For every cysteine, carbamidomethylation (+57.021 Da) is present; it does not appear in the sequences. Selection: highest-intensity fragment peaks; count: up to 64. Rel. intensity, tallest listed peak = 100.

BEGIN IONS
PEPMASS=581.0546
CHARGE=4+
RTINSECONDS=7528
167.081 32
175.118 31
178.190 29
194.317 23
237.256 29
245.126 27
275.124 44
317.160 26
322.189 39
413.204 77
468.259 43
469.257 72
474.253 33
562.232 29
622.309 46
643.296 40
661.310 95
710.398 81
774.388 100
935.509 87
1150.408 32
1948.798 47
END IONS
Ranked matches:
#1 HHGETVLPSLDLSPQQIFFR (fairly confident, 90%)
Error: -3.1 ppm; Explained intensity: 69%; Protein's organism: Homo sapiens; Neutral mass: 2320.189 Da; Order taken from the database: G3-T5, P8-S13, P14-Q15, Q16-I17
Assignments: y1 at 175.118 | b2 at 275.124 | y2 at 322.189 | internal PSLD at 413.204 | y7^2+ at 468.259 | y3 at 469.257 | b5 at 562.232 | b6-H2O at 643.296 | b6 at 661.310 | y5 at 710.398 | b7 at 774.388 | y7 at 935.509

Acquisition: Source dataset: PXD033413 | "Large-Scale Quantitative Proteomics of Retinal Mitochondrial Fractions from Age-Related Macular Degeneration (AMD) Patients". Origin (species): Homo sapiens. Recorded for this sample: material: retinal pigment epithelium, organelle-enriched fraction; clinical group: early AMD (Minnesota Grading System stage 2). Digestion: trypsin. Which instrument? Orbitrap Fusion Lumos.